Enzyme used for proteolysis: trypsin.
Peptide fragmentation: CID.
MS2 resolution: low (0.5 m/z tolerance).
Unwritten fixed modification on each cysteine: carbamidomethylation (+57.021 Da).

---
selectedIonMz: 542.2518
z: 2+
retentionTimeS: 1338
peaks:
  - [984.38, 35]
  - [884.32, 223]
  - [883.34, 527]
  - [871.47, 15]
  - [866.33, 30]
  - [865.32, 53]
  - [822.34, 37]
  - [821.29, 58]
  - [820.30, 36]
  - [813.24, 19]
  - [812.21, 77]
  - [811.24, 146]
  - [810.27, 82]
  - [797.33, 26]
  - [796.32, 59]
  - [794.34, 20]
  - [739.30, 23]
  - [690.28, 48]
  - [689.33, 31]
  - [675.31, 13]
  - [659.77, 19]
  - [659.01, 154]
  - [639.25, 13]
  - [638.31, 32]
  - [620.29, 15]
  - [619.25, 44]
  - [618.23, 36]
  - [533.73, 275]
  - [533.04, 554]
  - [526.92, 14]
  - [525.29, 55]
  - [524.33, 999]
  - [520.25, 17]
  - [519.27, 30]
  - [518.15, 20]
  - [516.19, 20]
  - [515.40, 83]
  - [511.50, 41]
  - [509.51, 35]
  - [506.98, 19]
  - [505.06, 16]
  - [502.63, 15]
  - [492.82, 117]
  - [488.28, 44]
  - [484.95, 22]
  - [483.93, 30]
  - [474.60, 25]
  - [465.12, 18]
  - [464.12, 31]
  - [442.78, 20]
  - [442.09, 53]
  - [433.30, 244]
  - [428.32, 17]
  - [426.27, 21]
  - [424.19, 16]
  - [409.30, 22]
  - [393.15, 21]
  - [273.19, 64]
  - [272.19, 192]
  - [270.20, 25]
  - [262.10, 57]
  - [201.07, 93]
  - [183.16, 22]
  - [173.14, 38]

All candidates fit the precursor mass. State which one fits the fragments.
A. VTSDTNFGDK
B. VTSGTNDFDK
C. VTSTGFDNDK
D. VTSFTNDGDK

B. Series b and y, matched ions: 9 for A, 13 for B, 9 for C and 8 for D.

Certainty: firm, 99%
Peak annotations: 524.33 y4, 533.04 parent-H2O++, 883.34 y8, 433.30 y8-H2O++, 884.32 y8 isotope, 492.82 y9++, 201.07 b2, 796.32 y7, 262.10 y2, 525.29 y4 isotope, 865.32 y8-H2O, 173.14 a2, 822.34 b8, 984.38 y9, 638.31 y5, 797.33 y7 isotope, 270.20 b3-H2O, 739.30 y6, 183.16 b2-H2O, 409.30 y3, 675.31 b7, 639.25 y5 isotope